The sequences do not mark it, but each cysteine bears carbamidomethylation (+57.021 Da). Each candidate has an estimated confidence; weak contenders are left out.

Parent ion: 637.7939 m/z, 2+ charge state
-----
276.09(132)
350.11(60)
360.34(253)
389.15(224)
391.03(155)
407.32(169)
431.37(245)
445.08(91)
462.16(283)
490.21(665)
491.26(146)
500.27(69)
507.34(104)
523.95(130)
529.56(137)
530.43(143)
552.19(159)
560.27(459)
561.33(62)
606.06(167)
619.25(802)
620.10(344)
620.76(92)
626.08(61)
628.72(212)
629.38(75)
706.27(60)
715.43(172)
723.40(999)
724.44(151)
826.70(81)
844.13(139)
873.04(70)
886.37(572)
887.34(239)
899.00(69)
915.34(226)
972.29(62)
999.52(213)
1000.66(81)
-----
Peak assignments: {"360.34": "y3 +GQR", "431.37": "y4 +A", "560.27": "y5 +E", "723.40": "y6 +Y", "886.37": "y7 +Y", "999.52": "y8 +L", "500.27": "y8 2+", "276.09": "b2 +GW[Dioxidation]", "389.15": "b3 +L", "552.19": "b4 +Y", "715.43": "b5 +Y", "915.34": "b7 +EA", "972.29": "b8 +G", "706.27": "y6-NH3", "628.72": "precursor-H2O 2+", "561.33": "y5 M+1", "724.44": "y6 M+1", "887.34": "y7 M+1", "1000.66": "y8 M+1"}
Leading candidate: GW[Dioxidation]LYYEAGQR (0.90)
Calculated mass: 1273.5728 Da | Mass error: +0.4 ppm | Bonds covered: 7 of 9 | Source protein: Plectin (PLEC, Q15149) | Order not shown by the fragments: G1-W2, Q9-R10

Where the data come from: The material is from Homo sapiens. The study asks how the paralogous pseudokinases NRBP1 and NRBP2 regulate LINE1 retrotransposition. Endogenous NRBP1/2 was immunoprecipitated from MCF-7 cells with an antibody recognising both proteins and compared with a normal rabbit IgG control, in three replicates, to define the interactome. Experimental condition: strain: MCF-7; material: cells; extract: immunoprecipitate, in-gel trypsin digest. Proteolysis: trypsin. MS2 resolution: low (0.5 m/z tolerance).